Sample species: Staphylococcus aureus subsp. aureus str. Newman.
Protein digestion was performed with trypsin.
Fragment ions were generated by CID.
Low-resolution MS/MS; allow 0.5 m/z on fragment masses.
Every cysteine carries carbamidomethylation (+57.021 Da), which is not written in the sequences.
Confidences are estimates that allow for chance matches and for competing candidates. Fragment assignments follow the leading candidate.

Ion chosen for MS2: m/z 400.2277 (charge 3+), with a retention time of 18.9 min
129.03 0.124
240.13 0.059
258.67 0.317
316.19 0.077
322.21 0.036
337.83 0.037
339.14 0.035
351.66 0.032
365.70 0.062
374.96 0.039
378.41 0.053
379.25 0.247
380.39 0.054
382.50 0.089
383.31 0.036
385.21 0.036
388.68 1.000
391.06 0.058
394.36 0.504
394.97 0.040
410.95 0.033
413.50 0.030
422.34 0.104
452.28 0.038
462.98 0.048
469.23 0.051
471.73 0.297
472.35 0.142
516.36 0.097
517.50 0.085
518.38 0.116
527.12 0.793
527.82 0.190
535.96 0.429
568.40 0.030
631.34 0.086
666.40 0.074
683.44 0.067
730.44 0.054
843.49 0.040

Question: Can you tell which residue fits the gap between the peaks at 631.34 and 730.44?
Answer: The residue mass of valine (V) is 99.07, which matches the gap of 99.10.

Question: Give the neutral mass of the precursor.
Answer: 1197.661 Da, which is the difference m/z − 1.00728 multiplied by 3.

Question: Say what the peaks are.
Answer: 394.36 -> precursor-H2O 3+, 535.96 -> y9 2+, 258.67 -> y4 2+, 471.73 -> y8 2+, 379.25 -> y3, 129.03 -> b2 2+, 422.34 -> y7 2+, 516.36 -> y4, 631.34 -> y5, 316.19 -> y5 2+, 666.40 -> b6-NH3, 683.44 -> b6, 365.70 -> y6 2+, 240.13 -> b2-NH3, 380.39 -> y3 isotope, 730.44 -> y6, 469.23 -> b4, 843.49 -> y7, 452.28 -> b4-NH3, 322.21 -> y2, 339.14 -> b3-NH3, 410.95 -> b7 2+, 568.40 -> b5

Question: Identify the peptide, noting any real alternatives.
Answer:
- KQVLVDHGFR - 99%